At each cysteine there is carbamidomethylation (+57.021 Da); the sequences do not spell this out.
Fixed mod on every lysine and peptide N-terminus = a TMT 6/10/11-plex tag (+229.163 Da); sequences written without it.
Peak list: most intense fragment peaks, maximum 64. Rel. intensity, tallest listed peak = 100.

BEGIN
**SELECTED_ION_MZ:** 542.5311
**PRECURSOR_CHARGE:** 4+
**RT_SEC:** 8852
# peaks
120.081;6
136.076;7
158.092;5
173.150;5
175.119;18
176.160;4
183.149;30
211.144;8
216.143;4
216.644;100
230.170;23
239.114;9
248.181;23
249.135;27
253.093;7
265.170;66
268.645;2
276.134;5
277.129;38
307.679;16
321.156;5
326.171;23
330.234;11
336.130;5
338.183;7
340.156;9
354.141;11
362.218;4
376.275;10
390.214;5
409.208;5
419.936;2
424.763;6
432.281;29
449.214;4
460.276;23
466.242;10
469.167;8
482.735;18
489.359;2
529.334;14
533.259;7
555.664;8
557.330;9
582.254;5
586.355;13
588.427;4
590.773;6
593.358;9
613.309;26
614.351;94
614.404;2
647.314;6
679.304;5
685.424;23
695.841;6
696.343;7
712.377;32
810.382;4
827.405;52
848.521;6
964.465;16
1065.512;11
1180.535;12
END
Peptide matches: {"MFP(+15.99)GVPLDTHDVFQYR": 0.50, "M(+15.99)FPGVPLDTHDVFQYR": 0.40}
These differ only in where the modification sits.
Protein: Matrix metalloproteinase-9 (MMP9, P14780)
Protein positions: 653-668
Neutral mass: 2166.095 Da
Identified fragments (first sequence): imm F at 120.081, imm Y at 136.076, y1-NH3 at 158.092, y1 at 175.119, whole tag at 230.170, y2-NH3 at 321.156, int PLD at 326.171, int DTH-H2O at 336.130, y2 at 338.183, int DTH at 354.141, y3-NH3 at 449.214, y3 at 466.242, int DTHD at 469.167, y7++ at 482.735, y8++ at 533.259, y9-NH3++ at 582.254, y9++ at 590.773, y4 at 613.309, y10++ at 647.314, int PLDTHD at 679.304, y11++ at 695.841, y11++ iso1 at 696.343, y5 at 712.377, y6-NH3 at 810.382, y6 at 827.405, y7 at 964.465, y8 at 1065.512, y9 at 1180.535

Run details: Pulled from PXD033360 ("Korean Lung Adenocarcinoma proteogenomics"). Derived from Homo sapiens. Sample conditions: material: lung tissue; clinical group: never-smoker lung adenocarcinoma without EGFR or ALK alteration; extract: tryptic peptides, high-pH reversed-phase fraction, global proteome; fraction: 10. Peptides were generated by digestion with trypsin. The peptide ions were fragmented by HCD; the mass spectrometer was Q Exactive.